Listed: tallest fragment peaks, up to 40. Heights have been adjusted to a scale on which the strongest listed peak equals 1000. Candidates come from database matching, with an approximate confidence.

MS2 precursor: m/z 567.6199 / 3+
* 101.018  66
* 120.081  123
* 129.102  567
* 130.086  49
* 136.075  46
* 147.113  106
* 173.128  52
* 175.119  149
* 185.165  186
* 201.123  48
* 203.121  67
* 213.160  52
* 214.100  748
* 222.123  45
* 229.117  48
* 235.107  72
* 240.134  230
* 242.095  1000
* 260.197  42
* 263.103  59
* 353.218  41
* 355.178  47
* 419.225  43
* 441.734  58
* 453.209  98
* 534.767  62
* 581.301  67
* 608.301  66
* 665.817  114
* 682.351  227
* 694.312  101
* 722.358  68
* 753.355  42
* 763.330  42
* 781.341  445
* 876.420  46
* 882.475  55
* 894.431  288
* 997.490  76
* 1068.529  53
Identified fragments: 120.081 (imm. F), 136.075 (imm. Y), 175.119 (y1), 240.134 (b2-H2O), 353.218 (b3-H2O), 441.734 (y7^2), 453.209 (y3), 534.767 (y9^2), 581.301 (y4), 608.301 (y10^2), 665.817 (y11^2), 682.351 (y5), 722.358 (y12^2), 882.475 (y7), 997.490 (y8), 1068.529 (y9)
Sequence: EKIDFADTVTKYDR - 99%
PTMs: none
Precursor mass error: -2.3 ppm
Bonds covered: 10 of 13
Protein match: Unconventional myosin-Ie (Myo1e, E9Q634)
Organism: Mus musculus
Residues the ladder does not order: E1-K2, T8-V9, Y12-D13

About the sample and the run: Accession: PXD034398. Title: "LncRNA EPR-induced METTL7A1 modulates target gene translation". The sample comes from Mus musculus. Enzymatic digestion was performed using trypsin. Instrument for these spectra: Q Exactive.